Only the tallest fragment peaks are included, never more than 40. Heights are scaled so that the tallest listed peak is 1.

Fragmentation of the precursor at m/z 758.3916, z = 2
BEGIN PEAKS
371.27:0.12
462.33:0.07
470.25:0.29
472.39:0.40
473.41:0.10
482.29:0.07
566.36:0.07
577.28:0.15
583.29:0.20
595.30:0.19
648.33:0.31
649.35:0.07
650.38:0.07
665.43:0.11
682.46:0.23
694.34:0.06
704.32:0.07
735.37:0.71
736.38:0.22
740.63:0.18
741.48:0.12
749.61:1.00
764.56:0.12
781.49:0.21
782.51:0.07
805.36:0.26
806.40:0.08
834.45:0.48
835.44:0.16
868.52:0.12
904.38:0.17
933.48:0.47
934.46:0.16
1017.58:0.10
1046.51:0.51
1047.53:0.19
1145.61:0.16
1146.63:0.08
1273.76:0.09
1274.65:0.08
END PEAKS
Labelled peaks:
ion	m/z
p-18^2	749.61
y7	735.37
y10	1046.51
y8	834.45
y9	933.48
y6	648.33
b4	470.25
b6	682.46
y7+i	736.38
b7	781.49
b5	583.29
y10+i	1047.53
y9+i	934.46
y8+i	835.44
y11	1145.61
y5	577.28
b3	371.27
b8	868.52
b7-17	764.56
b6-17	665.43
y12	1273.76
y11+i	1146.63
y12+i	1274.65
y4	462.33
b5-17	566.36
b7+i	782.51
y6+i	649.35
Plausible peptides:
- NQQVIVVSADGTER [very strong, 99%]
Modified residues: none; Elemental formula: C62H106N20O24; Mass error: -0.2 ppm; Explained intensity: 77%; Backbone bonds with an ion: 9 of 13; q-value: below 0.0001; Order taken from the database: N1-Q2, G11-R14

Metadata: Species in the dataset: Bathymodiolus thermophilus and Bathymodiolus azoricus. Sample conditions: material: gill tissue. The sample was digested using trypsin. Fragment tolerance: 0.5 m/z.